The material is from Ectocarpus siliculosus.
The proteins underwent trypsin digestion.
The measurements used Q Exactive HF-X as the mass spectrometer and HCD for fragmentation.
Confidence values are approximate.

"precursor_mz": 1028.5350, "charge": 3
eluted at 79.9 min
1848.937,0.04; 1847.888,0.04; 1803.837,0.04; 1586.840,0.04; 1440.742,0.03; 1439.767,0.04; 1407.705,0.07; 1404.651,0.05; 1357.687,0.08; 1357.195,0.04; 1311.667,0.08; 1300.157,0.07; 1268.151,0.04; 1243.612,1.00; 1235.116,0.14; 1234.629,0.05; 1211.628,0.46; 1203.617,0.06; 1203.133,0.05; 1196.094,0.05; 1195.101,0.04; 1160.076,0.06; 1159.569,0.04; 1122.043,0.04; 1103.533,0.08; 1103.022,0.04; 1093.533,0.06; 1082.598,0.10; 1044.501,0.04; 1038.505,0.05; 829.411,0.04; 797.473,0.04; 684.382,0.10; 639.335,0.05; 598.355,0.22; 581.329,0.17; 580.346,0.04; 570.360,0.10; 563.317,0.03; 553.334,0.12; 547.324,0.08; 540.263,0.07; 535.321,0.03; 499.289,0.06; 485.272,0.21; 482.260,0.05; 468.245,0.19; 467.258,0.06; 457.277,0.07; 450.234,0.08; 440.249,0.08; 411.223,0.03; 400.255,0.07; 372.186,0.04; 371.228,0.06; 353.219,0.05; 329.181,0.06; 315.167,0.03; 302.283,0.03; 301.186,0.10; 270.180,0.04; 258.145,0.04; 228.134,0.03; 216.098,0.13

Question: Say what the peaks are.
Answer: 301.186: y3 +GPK | 400.255: y4 +V | 547.324: y5 +F | 684.382: y6 +H | 797.473: y7 +I | 1082.598: y10 +GEV | 1311.667: y12 +ND | 1439.767: y13 +K | 1586.840: y14 +F | 1847.888: y16 +NM[+15.9949] | 1038.505: y18^2 +EV | 1103.022: y19^2 +E | 1159.569: y20^2 +I | 1195.101: y21^2 +A | 1243.612: y22^2 +P | 1300.157: y23^2 +I | 1357.195: y24^2 +N | 1407.705: y25^2 +T | 270.180: b3 +IGV | 371.228: b4 +T | 485.272: b5 +N | 598.355: b6 +I | 1211.628: y22-64^2 | 1234.629: y22-18^2 | 1235.116: y22-17^2 | 353.219: b4-18 | 467.258: b5-18 | 468.245: b5-17 | 580.346: b6-18 | 581.329: b6-17 | 457.277: a5 | 570.360: a6 | 216.098: TN internal | 228.134: NI internal | 258.145: GVT internal | 315.167: VTN internal | 329.181: TNI internal | 372.186: GVTN internal | 411.223: PAIE internal | 540.263: PAIEE internal | 639.335: PAIEEV internal | 1103.533: y19^2+i | 1160.076: y20^2+i | 1357.687: y24^2+i

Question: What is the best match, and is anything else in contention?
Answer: IGVTNIPAIEEVNM[+15.9949]FKNDGEVIHFVGPK (confidence 0.99)

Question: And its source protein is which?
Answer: Nascent polypeptide-associated complex subunit beta (Esi_0063_0123, D7G5C4), residues 48 to 75.